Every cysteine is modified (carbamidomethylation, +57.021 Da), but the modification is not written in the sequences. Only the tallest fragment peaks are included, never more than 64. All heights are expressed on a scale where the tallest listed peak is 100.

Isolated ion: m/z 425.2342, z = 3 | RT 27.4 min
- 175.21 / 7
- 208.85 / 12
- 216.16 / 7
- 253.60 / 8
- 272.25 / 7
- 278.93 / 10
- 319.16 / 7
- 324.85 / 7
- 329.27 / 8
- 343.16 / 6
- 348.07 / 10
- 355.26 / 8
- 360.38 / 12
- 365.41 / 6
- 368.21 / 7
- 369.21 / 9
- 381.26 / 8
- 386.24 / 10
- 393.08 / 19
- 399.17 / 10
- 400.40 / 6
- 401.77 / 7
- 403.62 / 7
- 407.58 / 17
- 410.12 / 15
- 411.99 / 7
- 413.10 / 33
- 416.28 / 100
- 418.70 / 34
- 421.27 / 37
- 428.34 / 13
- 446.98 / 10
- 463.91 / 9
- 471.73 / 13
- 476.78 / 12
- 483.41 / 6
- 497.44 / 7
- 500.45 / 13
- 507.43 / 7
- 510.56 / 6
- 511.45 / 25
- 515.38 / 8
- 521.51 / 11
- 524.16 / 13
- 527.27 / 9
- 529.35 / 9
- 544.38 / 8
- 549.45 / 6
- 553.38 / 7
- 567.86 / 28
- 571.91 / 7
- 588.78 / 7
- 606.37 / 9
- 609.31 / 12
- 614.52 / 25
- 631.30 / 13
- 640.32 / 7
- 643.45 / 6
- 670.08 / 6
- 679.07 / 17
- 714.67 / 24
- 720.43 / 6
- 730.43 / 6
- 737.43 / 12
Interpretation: TKVVSQSQPGSR
P(correct): 0.99
PTMs: none
Calculated monoisotopic mass: 1272.6786 Da
Mass error: +1.7 ppm
Share of listed intensity explained: 25%
Protein: CLIP-associating protein 2 isoform X1 (CLASP2, A0ABM5GQP6)
Precursor neutral mass: 1272.681 Da
Labelled peaks: 175.21 = y(1), 208.85 = y(4) 2+, 319.16 = y(3), 329.27 = b(3), 416.28 = y(4), 428.34 = b(4), 497.44 = b(5)-H2O, 515.38 = b(5), 527.27 = y(5)-NH3, 544.38 = y(5), 631.30 = y(6), 643.45 = b(6), 730.43 = b(7)

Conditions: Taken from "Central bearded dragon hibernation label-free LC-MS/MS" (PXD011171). Species of origin: Pogona vitticeps. Tissue homogenized in RIPA buffer with protease inhibitors, trypsin digestion, nanoLC C18 60 min gradient, Orbitrap Fusion Lumos positive DDA, HCD with ion-trap MS2, label-free quantification, Mascot search. The peptides come from proteins digested with trypsin. Mass spectrometer: Orbitrap Fusion Lumos. Fragment tolerance: 0.5 m/z.